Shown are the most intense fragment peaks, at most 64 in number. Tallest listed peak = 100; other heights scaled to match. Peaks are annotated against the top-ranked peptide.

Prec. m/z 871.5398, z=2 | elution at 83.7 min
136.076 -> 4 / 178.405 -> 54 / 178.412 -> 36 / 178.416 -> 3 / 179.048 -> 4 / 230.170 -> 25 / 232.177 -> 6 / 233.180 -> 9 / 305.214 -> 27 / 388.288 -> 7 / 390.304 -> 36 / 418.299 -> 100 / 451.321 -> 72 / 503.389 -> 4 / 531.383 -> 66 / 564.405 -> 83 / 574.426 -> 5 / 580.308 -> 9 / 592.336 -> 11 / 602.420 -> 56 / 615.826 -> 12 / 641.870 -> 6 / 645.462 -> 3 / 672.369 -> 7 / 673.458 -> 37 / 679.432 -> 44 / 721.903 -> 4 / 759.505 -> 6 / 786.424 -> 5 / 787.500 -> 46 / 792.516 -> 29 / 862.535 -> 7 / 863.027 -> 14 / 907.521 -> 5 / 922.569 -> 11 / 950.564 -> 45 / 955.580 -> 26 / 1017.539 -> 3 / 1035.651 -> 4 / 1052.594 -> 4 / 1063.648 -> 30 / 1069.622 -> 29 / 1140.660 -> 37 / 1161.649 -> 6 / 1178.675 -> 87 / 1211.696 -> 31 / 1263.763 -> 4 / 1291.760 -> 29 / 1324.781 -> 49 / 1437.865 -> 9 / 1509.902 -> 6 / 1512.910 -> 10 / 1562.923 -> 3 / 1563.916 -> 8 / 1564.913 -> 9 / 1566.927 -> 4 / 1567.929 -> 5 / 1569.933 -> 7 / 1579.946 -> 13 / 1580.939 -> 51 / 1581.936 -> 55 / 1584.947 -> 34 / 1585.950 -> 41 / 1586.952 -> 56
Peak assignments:
mz,ion
418.299,b1
1178.675,b8
564.405,y2
451.321,y1
531.383,b2
602.420,b3
1324.781,y9
787.500,b5
950.564,b6
679.432,y3
1140.660,y7
673.458,b4
390.304,a1
1211.696,y8
1063.648,b7
1291.760,b9
792.516,y4
1069.622,y6
305.214,whole tag
955.580,y5
863.027,precursor-NH3(2+)
922.569,a6
862.535,precursor-H2O(2+)
759.505,a5
1161.649,b8-NH3
574.426,a3
503.389,a2
1052.594,y6-NH3
136.076,imm. Y
1263.763,a9
1035.651,a7
645.462,a4
Candidates:
1. [+304.2071]-ILAANYLDIK[+304.2071] 99%
Formula: C69[13C]14H138N14[15N]4O21; Theoretical neutral mass: 1741.0635 Da; Intensity explained: 67%; Bonds covered: 9 of 9; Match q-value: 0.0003; Organism: Homo sapiens; Cleavage: one end was not made by the enzyme; Residues the ladder does not order: none

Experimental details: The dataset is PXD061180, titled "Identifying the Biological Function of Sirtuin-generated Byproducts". The biological source of the sample is Homo sapiens. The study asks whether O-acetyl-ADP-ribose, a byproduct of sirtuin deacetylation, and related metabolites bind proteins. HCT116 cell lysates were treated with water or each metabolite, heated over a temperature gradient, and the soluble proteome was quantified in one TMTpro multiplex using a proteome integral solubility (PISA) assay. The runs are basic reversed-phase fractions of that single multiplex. Recorded for this sample: strain: HCT116; material: cell lysate; extract: soluble fraction after 48-58 °C heat gradient; multiplexed treatments: water control, O-acetyl-ADP-ribose, ADP-ribose, nicotinamide, NAD, AMP (1 mM each). Digestion protease: trypsin. MS instrument: Orbitrap Fusion Lumos | fragmentation: HCD.